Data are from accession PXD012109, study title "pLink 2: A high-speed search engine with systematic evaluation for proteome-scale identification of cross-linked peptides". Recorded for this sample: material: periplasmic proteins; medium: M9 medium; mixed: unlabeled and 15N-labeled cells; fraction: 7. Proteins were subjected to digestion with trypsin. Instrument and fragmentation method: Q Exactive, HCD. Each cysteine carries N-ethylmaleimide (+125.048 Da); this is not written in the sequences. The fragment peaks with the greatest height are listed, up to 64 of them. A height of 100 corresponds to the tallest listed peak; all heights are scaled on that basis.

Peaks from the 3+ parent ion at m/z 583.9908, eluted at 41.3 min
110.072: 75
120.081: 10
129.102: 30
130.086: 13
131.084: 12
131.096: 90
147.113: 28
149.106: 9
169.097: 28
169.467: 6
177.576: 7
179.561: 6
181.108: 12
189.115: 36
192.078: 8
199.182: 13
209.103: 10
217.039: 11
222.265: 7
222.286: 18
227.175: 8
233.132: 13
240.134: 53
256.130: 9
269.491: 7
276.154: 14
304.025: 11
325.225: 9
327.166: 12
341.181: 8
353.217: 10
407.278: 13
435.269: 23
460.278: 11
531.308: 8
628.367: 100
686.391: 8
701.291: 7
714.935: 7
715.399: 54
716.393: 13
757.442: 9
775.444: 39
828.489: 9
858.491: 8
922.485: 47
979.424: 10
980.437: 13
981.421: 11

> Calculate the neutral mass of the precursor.
That works out to 1748.951 Da: (m/z − 1.00728) × 3.

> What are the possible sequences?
{"ILAHPATAM[Oxidation]ISPAALEK": 0.99}

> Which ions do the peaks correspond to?
147.113 -> y1; 276.154 -> y2; 460.278 -> y4; 531.308 -> y5; 628.367 -> y6; 715.399 -> y7; 828.489 -> y8; 227.175 -> b2; 435.269 -> b4; 775.444 -> b8; 922.485 -> b9; 129.102 -> y1-H2O; 130.086 -> y1-NH3; 686.391 -> b7-H2O; 757.442 -> b8-H2O; 199.182 -> a2; 407.278 -> a4; 169.097 -> int(PA); 181.108 -> int(AH-CO); 209.103 -> int(AH); 240.134 -> int(PAA); 256.130 -> int(SPA); 327.166 -> int(SPAA); 341.181 -> int(PATA); 353.217 -> int(PAAL); 110.072 -> H immonium

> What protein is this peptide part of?
Glutathione-binding protein GsiB (gsiB, Q8X6V9), residues 157 to 173.

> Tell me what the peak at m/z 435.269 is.
m/z: 435.269 | Ion: b4 | Description: the first 4 residues (ILAH), charge 1+

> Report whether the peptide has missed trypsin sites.
None.

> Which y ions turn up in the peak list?
y1, y2, y4, y5, y6, y7 and y8.